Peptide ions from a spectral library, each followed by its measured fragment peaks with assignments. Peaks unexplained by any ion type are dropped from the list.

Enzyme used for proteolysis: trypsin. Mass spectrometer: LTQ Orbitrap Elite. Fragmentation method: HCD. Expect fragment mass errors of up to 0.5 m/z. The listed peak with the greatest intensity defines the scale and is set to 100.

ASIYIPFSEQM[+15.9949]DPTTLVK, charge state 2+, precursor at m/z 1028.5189
254.18/71 <b3-H2O>
272.18/48 <b3>
407.19/39 <a4>
417.17/21 <b4-H2O>
418.29/5 <b4-H2O iso1>
435.24/67 <b4>
436.25/13 <b4 iso1>
520.40/17 <a5>
530.34/13 <b5-H2O>
548.32/7 <b5>
589.27/6 <y10²⁺>
658.47/51 <y6>
659.48/16 <y6 iso1>
746.04/6 <y13-H2O²⁺>
755.07/54 <y13²⁺>
773.34/9 <y7>
811.70/9 <y14²⁺>
851.35/19 <a8>
920.52/6 <y8>
1031.48/6 <y9-NH3>
1048.59/6 <y9>
1264.65/18 <y11>
1491.84/7 <y13-NH3>
1508.88/100 <y13>
1509.82/90 <y13 iso1>
Reliability: very high

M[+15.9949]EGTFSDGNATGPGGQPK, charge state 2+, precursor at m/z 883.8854
244.18/69 <y2>
249.05/54 <a2>
277.14/66 <b2>
334.16/43 <b3>
435.16/39 <b4>
486.17/19 <y5>
583.37/84 <y6>
640.38/100 <y7>
651.27/16 <b6-H2O>
741.50/87 <y8>
742.43/16 <y8 iso1>
812.48/53 <y9>
813.49/28 <y9 iso1>
926.52/17 <y10>
983.57/77 <y11>
984.47/22 <y11 iso1>
1026.37/15 <b10>
1098.65/52 <y12>
1185.58/85 <y13>
1186.60/36 <y13 iso1>
1332.65/60 <y14>
1333.69/24 <y14 iso1>
Reliability: very high

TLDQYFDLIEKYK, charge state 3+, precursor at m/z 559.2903
147.05/6 <y1>
187.16/100 <a2>
215.13/21 <b2>
310.23/9 <y2>
330.20/4 <b3>
397.32/5 <y6²⁺>
407.23/10 <y9³⁺>
438.29/9 <y3>
528.44/5 <y8²⁺>
549.28/4 <y4-H2O>
567.30/14 <y4>
568.34/4 <y4 iso1>
610.07/17 <y9²⁺>
621.33/3 <b5>
674.11/11 <y10²⁺>
680.40/14 <y5>
681.43/5 <y5 iso1>
731.78/76 <y11²⁺>
788.23/12 <y12²⁺>
793.50/11 <y6>
794.55/4 <y6 iso1>
883.32/3 <b7>
908.55/18 <y7>
909.57/10 <y7 iso1>
1055.62/19 <y8>
1056.55/11 <y8 iso1>
1218.74/13 <y9>
1219.74/11 <y9 iso1>
Reliability: very high